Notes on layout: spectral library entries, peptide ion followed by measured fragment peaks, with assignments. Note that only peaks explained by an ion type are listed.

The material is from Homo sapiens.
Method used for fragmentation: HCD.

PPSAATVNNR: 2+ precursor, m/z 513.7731
131.082   5.1 [internal SA-CO]
157.097   10.1 [internal PS-CO]
159.077   18.2 [internal SA]
167.082   4.8 [internal PS-H2O]
175.120   29.7 [y1]
185.093   20.7 [internal PS]
195.114   8.2 [b2]
230.114   9.7 [internal SAA]
238.120   9.1 [internal PSA-H2O]
256.130   8.2 [internal PSA]
327.168   17.0 [internal PSAA]
353.183   6.0 [b4]
408.209   9.9 [y8-NH3^2]
456.242   17.6 [y9-H2O^2]
465.245   66.0 [y9^2]
502.274   6.0 [y4]
504.769   8.2 [parent-H2O^2]
505.263   100.0 [parent-NH3^2]
603.323   37.4 [y5]
674.363   38.6 [y6]
745.399   57.1 [y7]
814.427   7.8 [y8-H2O]
832.429   94.1 [y8]
929.485   81.3 [y9]
Confidence in the match: confident, 99%

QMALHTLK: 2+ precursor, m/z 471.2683
110.072   23.5 [immonium H]
129.103   30.6 [y1-H2O]
130.087   27.8 [y1-NH3]
147.113   43.1 [y1]
232.112   11.7 [a2]
239.115   19.4 [internal HT]
242.097   14.2 [b2-H2O]
243.080   9.5 [b2-NH3]
251.151   6.4 [internal LH]
260.107   5.5 [b2]
260.198   19.0 [y2]
282.143   13.9 [b5-H2O^2]
306.198   8.2 [y5^2]
313.134   12.5 [b3-H2O]
314.116   9.9 [b3-NH3]
322.189   10.4 [internal ALH]
331.145   5.0 [b3]
332.667   28.0 [b6-H2O^2]
334.189   4.9 [internal LHT-H2O]
341.717   11.0 [y6^2]
352.199   11.6 [internal LHT]
361.246   37.5 [y3]
389.209   5.5 [b7-H2O^2]
423.236   13.0 [internal ALHT]
426.218   17.5 [b4-H2O]
462.262   100.0 [parent-H2O^2]
462.757   92.6 [parent-NH3^2]
480.294   22.5 [y4-H2O]
498.305   50.3 [y4]
563.278   11.9 [b5-H2O]
564.263   18.8 [b5-NH3]
611.390   23.3 [y5]
664.323   6.3 [b6-H2O]
664.418   10.1 [y6-H2O]
665.312   20.2 [b6-NH3]
682.427   66.4 [y6]
777.409   7.1 [b7-H2O]
778.400   7.4 [b7-NH3]
813.467   11.6 [y7]
Confidence in the match: confident, 99%

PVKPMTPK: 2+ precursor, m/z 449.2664
129.103   73.9 [y1-H2O]
130.087   5.5 [y1-NH3]
147.113   14.5 [y1]
169.134   100.0 [a2]
197.129   32.6 [b2]
226.155   14.1 [y2-H2O]
228.171   8.4 [internal VK]
229.101   6.6 [internal PM]
244.166   49.1 [y2]
325.224   15.3 [b3]
327.203   6.0 [y3-H2O]
330.149   20.1 [internal PMT]
342.692   4.7 [y6-NH3^2]
345.214   15.9 [y3]
351.205   13.0 [y6^2]
367.208   3.6 [b7-H2O^2]
440.259   10.5 [parent-H2O^2]
458.244   18.2 [y4-H2O]
555.297   18.3 [y5-H2O]
573.308   96.2 [y5]
636.355   4.7 [b6-H2O]
654.366   10.8 [b6]
683.392   17.9 [y6-H2O]
701.403   70.7 [y6]
782.456   3.5 [y7-H2O]
800.470   27.2 [y7]
Confidence in the match: confident, 99%

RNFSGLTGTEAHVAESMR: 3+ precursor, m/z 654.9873
110.072   26.3 [immonium H]
120.081   57.9 [immonium F]
175.119   19.4 [y1]
258.145   16.5 [internal SGL]
393.191   30.4 [y3]
415.204   41.3 [y7^2]
450.720   9.3 [y8^2]
522.232   23.3 [y4]
593.271   100.0 [y5]
635.798   24.2 [y12-H2O^2]
644.800   86.4 [y12^2]
692.339   81.6 [y6]
701.344   10.5 [y13^2]
729.857   33.9 [y14^2]
764.366   9.8 [y15-H2O^2]
773.371   85.8 [y15^2]
829.397   71.0 [y7]
900.435   39.7 [y8]
1029.481   28.6 [y9]
1130.527   9.0 [y10]
1131.529   9.2 [y10 M+1]
1187.555   33.1 [y11]
1288.594   28.4 [y12]
Confidence in the match: confident, 99%